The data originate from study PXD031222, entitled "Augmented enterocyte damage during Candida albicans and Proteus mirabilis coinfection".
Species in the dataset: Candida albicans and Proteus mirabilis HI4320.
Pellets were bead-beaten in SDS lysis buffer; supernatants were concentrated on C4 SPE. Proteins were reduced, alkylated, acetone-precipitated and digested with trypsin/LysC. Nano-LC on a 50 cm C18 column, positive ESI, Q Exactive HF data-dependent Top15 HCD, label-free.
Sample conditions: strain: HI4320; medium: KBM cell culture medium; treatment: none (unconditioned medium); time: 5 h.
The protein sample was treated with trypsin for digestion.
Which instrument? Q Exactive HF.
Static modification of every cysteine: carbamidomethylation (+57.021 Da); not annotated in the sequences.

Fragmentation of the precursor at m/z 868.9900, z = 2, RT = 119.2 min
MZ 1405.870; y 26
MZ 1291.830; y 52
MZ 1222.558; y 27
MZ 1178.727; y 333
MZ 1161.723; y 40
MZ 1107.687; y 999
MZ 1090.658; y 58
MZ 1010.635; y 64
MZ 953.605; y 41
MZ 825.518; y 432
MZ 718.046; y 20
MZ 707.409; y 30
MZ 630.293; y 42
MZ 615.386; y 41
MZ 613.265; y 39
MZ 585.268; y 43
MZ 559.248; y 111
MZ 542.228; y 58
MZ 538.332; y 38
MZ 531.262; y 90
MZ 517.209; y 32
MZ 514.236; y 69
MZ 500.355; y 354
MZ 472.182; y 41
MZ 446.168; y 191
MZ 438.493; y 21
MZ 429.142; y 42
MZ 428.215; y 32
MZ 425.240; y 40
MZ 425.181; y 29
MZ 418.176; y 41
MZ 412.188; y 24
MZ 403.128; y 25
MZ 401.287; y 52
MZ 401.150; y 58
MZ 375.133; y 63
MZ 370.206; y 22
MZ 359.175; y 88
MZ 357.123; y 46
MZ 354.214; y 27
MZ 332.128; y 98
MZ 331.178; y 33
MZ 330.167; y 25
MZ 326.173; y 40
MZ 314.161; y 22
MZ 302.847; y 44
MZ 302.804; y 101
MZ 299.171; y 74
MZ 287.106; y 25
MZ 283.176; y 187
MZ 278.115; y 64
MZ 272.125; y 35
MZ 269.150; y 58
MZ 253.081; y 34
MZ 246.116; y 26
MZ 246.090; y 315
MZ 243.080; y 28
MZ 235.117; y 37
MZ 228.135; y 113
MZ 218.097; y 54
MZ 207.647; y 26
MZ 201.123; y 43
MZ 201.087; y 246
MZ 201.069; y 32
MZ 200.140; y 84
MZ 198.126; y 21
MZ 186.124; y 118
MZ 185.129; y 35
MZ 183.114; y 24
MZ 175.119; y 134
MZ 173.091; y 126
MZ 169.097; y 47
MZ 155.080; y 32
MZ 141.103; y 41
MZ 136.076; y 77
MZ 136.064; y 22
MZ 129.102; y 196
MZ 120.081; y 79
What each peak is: 175.119: y1 +R, 401.287: y3 +IL, 500.355: y4 +V, 615.386: y5 +D, 825.518: y7 +PL, 953.605: y8 +K, 1010.635: y9 +G, 1107.687: y10 +P, 1178.727: y11 +A, 201.087: b2 +AE, 332.128: b3 +M, 446.168: b4 +N, 559.248: b5 +I, 630.293: b6 +A, 1090.658: y10-NH3, 429.142: b4-NH3, 542.228: b5-NH3, 613.265: b6-NH3, 173.091: a2, 418.176: a4, 531.262: a5, 141.103: int. AP-CO, 155.080: int. PG, 169.097: int. AP, 185.129: int. IA, 186.124: int. GK, 200.140: int. NI-CO, 218.097: int. MN-CO, 228.135: int. NI, 246.090: int. MN, 283.176: int. PGK, 299.171: int. NIA, 326.173: int. PLD, 354.214: int. APGK, 357.123: int. EMN-H2O, 359.175: int. MNI, 375.133: int. EMN, 425.240: int. PLDV
Proposed peptides:
1. AEMNIAPGKPLDVILR (0.99)
Chemical formula: C77H133N21O22S | Calculated monoisotopic mass: 1735.9655 Da | Precursor mass error: -0.0 ppm | Cleavages seen: 12 of 15 | Protein: Valine--tRNA ligase (valS, B4F2M9) | Residues: 823-838 | Organism: Proteus mirabilis